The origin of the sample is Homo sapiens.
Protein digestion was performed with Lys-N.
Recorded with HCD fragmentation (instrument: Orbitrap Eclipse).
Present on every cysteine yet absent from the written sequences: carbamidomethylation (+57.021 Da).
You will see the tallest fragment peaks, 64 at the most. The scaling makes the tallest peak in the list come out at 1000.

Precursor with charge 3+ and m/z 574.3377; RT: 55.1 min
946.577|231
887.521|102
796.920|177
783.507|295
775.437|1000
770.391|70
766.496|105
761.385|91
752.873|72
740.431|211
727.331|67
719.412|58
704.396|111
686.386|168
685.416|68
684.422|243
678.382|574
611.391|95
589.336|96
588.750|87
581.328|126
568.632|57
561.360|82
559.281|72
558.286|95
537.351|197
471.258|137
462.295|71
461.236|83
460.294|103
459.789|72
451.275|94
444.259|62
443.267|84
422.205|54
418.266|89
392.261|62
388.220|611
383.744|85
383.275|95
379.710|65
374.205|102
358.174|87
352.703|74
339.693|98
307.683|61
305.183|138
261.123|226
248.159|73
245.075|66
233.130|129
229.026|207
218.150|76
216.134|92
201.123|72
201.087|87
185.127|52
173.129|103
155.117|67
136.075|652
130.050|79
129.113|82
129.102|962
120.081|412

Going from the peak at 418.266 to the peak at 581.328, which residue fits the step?
Subtraction gives 163.062, which matches the residue mass of tyrosine (Y) (163.063).

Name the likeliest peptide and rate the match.
KVKITVNYPPYISKA (0.99)

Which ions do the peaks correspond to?
136.075 imm Y
201.123 y2-17
216.134 SK internal
218.150 y2
233.130 YP-28 internal
261.123 YP internal
305.183 y3
339.693 y6^2
358.174 YPP internal
374.205 PYI internal
379.710 y7-17^2
383.744 b7-17^2
388.220 y7^2
392.261 b7^2
418.266 y4
461.236 y8-17^2
471.258 PPYI internal
581.328 y5
589.336 PYISK internal
678.382 y6
686.386 PPYISK internal
775.437 y7
783.507 b7
946.577 b8

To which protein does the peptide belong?
Opioid-binding protein/cell adhesion molecule (OPCML, Q14982), residues 215 to 229.